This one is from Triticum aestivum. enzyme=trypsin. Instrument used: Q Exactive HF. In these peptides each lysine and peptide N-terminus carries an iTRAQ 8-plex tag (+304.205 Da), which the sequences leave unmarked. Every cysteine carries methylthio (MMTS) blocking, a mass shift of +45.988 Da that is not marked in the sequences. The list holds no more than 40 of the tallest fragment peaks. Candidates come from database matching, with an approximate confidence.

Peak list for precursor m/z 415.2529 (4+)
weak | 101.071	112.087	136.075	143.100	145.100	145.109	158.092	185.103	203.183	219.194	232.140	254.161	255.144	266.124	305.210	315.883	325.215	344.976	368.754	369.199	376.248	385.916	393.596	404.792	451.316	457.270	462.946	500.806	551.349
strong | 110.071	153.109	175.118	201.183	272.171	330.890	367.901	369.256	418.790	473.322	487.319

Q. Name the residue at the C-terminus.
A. Arginine [R].

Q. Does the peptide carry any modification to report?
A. Negative.

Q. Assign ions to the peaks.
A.
175.118 y1+ +R
272.171 y2+ +P
369.256 b1++ +K
418.790 b2++ +V
487.319 b3++ +H
325.215 b3+++
551.349 b4++ +Q
367.901 b4+++
462.946 b7+++ +VAD
158.092 y1-NH3+
254.161 y2-H2O+
255.144 y2-NH3+
266.124 internal-HQ
101.071 immonium Q
110.071 immonium H
112.087 immonium R-NH3
305.210 tag ion

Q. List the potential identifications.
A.
1. KVHQVADPR (prob. 0.98)

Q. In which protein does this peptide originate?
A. Thioredoxin-like protein HCF164, chloroplastic (CFC21_067824, A0A9R1H973), residues 256 to 264; the same sequence is also encoded elsewhere (other genes: 2).

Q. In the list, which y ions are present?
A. y1 and y2.

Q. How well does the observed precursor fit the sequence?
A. We calculate m/z 415.2544, so the error is -3.6 ppm.

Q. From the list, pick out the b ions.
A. b1, b2, b3, b4 and b7.